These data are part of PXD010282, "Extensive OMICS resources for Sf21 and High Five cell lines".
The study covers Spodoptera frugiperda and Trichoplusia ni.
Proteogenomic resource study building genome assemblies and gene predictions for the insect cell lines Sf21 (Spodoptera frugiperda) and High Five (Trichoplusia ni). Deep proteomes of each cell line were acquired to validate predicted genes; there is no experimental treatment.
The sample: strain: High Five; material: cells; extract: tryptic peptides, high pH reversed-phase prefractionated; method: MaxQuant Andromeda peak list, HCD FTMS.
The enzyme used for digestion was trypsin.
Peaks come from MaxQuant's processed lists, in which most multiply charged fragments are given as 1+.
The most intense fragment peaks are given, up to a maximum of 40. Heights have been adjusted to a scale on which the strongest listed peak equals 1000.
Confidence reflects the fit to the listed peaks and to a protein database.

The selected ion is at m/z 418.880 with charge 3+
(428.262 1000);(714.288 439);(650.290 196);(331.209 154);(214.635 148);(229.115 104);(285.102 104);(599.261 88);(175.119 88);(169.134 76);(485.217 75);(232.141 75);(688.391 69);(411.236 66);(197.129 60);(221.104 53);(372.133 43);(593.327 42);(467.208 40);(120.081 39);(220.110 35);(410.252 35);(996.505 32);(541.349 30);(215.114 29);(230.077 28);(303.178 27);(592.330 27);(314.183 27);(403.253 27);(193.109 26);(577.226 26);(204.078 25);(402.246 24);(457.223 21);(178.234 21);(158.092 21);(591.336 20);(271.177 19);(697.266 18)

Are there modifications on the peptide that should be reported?
Yes, namely oxidation on M2.

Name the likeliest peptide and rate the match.
1. HM(+15.99)SINDLPVGR [firm]

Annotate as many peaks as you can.
y4 428.262 | b6 714.288 | b6-CH4SO 650.290 | y3 331.209 | y4++ 214.635 | b2 285.102 | b5 599.261 | y1 175.119 | internal-PV-CO 169.134 | b4 485.217 | y2 232.141 | y4-NH3 411.236 | internal-PV 197.129 | b2-CH4SO 221.104 | b3 372.133 | b4-H2O 467.208 | y4-H2O 410.252 | y5 541.349 | y2-NH3 215.114 | internal-ND 230.077 | y3-NH3 314.183 | a4 457.223 | y1-NH3 158.092 | y5++ 271.177 | b6-NH3 697.266